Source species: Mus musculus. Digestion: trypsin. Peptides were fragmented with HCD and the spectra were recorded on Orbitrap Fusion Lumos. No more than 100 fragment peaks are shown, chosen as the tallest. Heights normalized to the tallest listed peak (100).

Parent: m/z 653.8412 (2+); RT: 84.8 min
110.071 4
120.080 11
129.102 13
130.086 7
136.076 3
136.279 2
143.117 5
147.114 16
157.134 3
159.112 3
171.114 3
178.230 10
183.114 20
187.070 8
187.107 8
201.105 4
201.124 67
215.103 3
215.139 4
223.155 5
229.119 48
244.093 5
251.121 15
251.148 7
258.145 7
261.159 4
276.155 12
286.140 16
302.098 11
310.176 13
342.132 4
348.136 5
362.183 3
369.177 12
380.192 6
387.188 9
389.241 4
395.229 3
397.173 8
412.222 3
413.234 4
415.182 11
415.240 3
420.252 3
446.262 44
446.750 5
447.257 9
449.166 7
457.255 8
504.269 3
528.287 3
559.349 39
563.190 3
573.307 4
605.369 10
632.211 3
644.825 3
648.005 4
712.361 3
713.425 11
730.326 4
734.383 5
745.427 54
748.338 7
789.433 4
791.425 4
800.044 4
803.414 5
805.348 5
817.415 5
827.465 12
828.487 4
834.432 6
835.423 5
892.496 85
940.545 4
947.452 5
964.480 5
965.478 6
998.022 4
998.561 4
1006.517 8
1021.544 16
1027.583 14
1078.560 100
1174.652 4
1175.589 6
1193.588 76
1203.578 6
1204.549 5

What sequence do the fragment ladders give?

The precursor has m/z 653.8412 and charge 2+, which gives a neutral mass of 1305.668 Da.

y ions in order from the C-terminus, measured from water plus a proton (19.018):
y1 147.114: +128.096 = K
y2 276.155: +129.041 = E
y3 389.241: +113.086 = L/I
y4 446.262: +57.021 = G
y5 559.349: +113.087 = L/I
y6 745.427: +186.078 = W
y7 892.496: +147.069 = F
y8 1021.544: +129.048 = E
y9 1078.560: +57.016 = G
y10 1193.588: +115.028 = D
From the last y ion to the intact peptide (MH+): 113.09 = L/I

Start at 1.007 (a proton) and follow the b series from the N-terminus:
b2 229.119: +228.112 = tentatively D + L/I, or E + V, or M + P, order unknown
b3 286.140: +57.021 = G
b4 415.182: +129.042 = E
b6 748.338: +333.156 = tentatively F + W, order unknown

The peptide that matches is LDGEFWLGLEK, with a calculated mass of 1305.661 Da. These steps cannot tell L from I.

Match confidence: firm, 99%
Peak labels:
120.080: F immonium
129.102: y1-H2O
130.086: y1-NH3
143.117: internal LG-CO
147.114: y1
171.114: internal LG
187.070: internal GE
201.124: a2
229.119: b2
258.145: a3
276.155: y2
286.140: b3
302.098: internal DGE
387.188: a4
389.241: y3
397.173: b4-H2O
415.182: b4
446.262: y4
446.750: y7^2
449.166: internal DGEF
559.349: y5
644.825: parent-H2O^2
730.326: b6-H2O
745.427: y6
748.338: b6
892.496: y7
1021.544: y8
1078.560: y9
1175.589: y10-H2O
1193.588: y10